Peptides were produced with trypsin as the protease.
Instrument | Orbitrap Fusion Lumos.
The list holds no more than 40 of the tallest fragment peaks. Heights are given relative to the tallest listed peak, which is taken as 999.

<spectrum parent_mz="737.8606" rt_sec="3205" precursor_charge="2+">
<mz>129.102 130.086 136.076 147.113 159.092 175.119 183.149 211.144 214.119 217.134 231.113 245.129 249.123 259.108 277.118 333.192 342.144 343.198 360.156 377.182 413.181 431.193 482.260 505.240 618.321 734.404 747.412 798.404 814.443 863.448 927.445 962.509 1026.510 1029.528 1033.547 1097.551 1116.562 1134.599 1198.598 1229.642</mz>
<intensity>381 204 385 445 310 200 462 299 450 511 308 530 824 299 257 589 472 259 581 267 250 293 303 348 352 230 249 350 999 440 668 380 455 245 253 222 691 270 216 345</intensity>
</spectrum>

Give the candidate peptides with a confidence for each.
* EFTAVELM[Oxidation]DLYK [99%]

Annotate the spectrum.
{"y1": 147.113, "y6": 798.404, "y7": 927.445, "y8": 1026.510, "y9": 1097.551, "y10": 1198.598, "b2": 277.118, "y1-H2O": 129.102, "y1-NH3": 130.086, "y6-CH4SO": 734.404, "y7-CH4SO": 863.448, "y9-CH4SO": 1033.547, "y10-CH4SO": 1134.599, "b2-H2O": 259.108, "b3-H2O": 360.156, "b4-H2O": 431.193, "a2": 249.123, "imm. Y": 136.076}

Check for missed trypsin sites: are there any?
Missed sites: 0.